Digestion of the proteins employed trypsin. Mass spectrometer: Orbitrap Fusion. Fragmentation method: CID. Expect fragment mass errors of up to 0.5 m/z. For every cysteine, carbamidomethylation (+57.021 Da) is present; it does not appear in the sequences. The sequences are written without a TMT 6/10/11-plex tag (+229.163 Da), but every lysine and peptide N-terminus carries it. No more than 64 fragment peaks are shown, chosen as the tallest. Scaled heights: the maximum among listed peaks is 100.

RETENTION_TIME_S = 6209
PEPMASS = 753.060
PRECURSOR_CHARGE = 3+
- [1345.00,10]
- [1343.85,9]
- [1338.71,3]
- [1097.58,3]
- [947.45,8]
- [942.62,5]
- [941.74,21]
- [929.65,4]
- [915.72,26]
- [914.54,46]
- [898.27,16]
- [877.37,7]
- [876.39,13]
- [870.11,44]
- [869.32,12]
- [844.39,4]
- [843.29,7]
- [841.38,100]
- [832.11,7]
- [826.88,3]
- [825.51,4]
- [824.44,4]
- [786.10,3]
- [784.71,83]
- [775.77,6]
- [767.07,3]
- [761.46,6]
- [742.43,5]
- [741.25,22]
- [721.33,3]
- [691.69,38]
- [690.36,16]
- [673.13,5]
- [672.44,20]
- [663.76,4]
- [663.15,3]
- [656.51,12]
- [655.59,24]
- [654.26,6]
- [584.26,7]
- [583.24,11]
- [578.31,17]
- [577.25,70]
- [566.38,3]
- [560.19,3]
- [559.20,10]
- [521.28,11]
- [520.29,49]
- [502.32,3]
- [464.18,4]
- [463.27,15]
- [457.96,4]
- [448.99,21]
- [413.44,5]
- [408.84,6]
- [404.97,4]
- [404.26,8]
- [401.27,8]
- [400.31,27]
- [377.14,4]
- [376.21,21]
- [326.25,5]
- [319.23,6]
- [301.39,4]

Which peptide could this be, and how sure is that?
{"AVPSASTAPLDAADAIGGSGGSR": "very strong, 99%"}

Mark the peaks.
mz,ion
319.23,y3
376.21,y4
377.14,y4 13C
400.31,b2
401.27,b2 13C
463.27,y5
464.18,y5 13C
502.32,y6-H2O
520.29,y6
521.28,y6 13C
566.38,b4-H2O
577.25,y7
578.31,y7 13C
672.44,y15 2+ or y8-H2O
690.36,y8
691.69,b13 2+
761.46,y9
784.71,b15 2+
825.51,b7-H2O
832.11,b16-H2O 2+
841.38,b16 2+
869.32,b17 2+
876.39,y10
877.37,y10 13C
898.27,b18 2+
914.54,b8
915.72,b8 13C
929.65,y21 2+
941.74,b19 2+
947.45,y11